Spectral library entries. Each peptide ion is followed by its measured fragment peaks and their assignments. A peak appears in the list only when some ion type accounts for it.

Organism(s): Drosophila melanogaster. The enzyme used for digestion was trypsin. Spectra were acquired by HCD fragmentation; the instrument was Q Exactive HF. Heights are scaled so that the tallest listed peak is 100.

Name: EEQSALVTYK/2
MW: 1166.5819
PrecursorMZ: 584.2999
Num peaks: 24
84.045 100 immonium E-H2O
84.081 27 immonium K-NH3
86.097 67 immonium L/I
101.072 50 immonium Q
102.056 16 a1+
129.103 33 y1-H2O+
130.087 24 y1-NH3+
136.076 53 immonium Y
147.113 52 y1+
185.129 6 int. AL
216.098 6 int. QS
231.098 25 a2+
241.082 41 b2-H2O+
259.094 7 b2+
272.163 7 int. SAL
310.176 31 y2+
369.141 31 b3-H2O+
411.225 64 y3+
446.252 21 y8-H2O++
510.293 35 y4+
623.378 33 y5+
694.416 23 y6+
781.443 48 y7+
892.473 16 y8-NH3+
Estimated confidence: firm

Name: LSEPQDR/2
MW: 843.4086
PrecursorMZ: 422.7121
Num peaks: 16
70.066 31 immonium P
84.045 6 immonium E-H2O
86.097 100 immonium L/I
102.056 25 immonium E
158.093 3 y1-NH3+
173.129 18 a2+
175.119 28 y1+
183.113 19 b2-H2O+
201.124 13 b2+
258.132 6 y4++
290.149 3 y2+
312.157 5 b3-H2O+
401.178 3 y3-NH3+
498.229 3 y4-NH3+
515.257 41 y4+
644.297 4 y5+
Estimated confidence: good

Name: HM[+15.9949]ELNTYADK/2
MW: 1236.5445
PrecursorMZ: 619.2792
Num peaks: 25
110.072 100 immonium H
129.102 34 y1-H2O+
130.087 25 y1-NH3+
136.075 29 immonium Y
147.113 45 y1+
221.104 24 b2-CH4SO+
244.129 5 y2-H2O+
245.111 4 y2-NH3+
262.139 31 y2+
285.101 14 b2+
333.176 23 y3+
496.242 6 y4+
527.234 4 b4+
577.271 3 b5-CH4SO+
587.279 63 parent-CH4SO++
597.284 4 y5+
641.270 4 b5+
678.323 5 b6-CH4SO+
711.337 10 y6+
724.308 3 b6-H2O+
742.323 4 b6+
824.405 6 y7+
953.458 22 y8+
1036.500 24 y9-CH4SO+
1100.487 5 y9+
Estimated confidence: firm

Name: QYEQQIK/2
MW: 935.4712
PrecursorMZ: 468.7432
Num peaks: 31
84.045 93 immonium E-H2O
84.081 46 immonium K-NH3
86.097 100 immonium L/I
101.071 52 a1+
102.056 65 immonium E
129.102 56 y1-H2O+
130.086 62 y1-NH3+
136.076 82 immonium Y
147.113 100 y1+
240.097 30 int. EQ-H2O
258.108 9 int. EQ
260.197 28 y2+
264.134 24 a2+
274.118 25 b2-H2O+
275.102 21 b2-NH3+
368.155 21 int. EQQ-H2O
370.246 20 y3-H2O+
371.228 27 y3-NH3+
386.169 19 int. EQQ
388.256 10 y3+
403.159 8 b3-H2O+
404.149 10 b3-NH3+
459.736 74 parent-H2O++
498.302 23 y4-H2O+
499.289 33 y4-NH3+
516.314 25 y4+
531.220 20 b4-H2O+
627.348 32 y5-H2O+
628.335 12 y5-NH3+
645.356 43 y5+
659.277 42 b5-H2O+
Estimated confidence: firm